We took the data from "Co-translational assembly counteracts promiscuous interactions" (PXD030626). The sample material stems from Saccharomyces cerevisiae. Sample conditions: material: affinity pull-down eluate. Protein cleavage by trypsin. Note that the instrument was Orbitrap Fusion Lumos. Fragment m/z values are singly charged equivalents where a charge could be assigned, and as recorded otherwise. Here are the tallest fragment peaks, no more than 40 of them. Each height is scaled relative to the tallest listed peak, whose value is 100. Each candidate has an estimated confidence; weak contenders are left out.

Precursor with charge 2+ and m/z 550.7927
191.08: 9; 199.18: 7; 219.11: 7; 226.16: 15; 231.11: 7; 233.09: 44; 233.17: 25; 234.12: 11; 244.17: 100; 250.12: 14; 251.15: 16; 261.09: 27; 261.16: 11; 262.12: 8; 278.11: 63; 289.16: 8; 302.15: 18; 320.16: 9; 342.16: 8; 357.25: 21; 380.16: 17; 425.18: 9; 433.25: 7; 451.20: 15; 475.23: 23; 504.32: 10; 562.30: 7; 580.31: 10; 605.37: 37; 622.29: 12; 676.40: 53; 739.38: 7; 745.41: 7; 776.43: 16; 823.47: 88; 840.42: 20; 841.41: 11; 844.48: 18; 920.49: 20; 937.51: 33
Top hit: YNFATFLPK
Estimated probability: 0.99
Other candidates: none close
Modified residues: none
Precursor mass error: +0.6 ppm
Backbone bonds with an ion: 7 of 8
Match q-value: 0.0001
Assigned peaks:
244.17  y2
357.25  y3
504.32  y4
605.37  y5
676.40  y6
823.47  y7
937.51  y8
278.11  b2
425.18  b3
226.16  y2-H2O
920.49  y8-NH3
261.09  b2-NH3
250.12  a2
219.11  FA internal
233.17  FL-CO internal
234.12  NF-CO internal
261.16  FL internal
262.12  NF internal
302.15  FAT-H2O internal
320.16  FAT internal
433.25  ATFL internal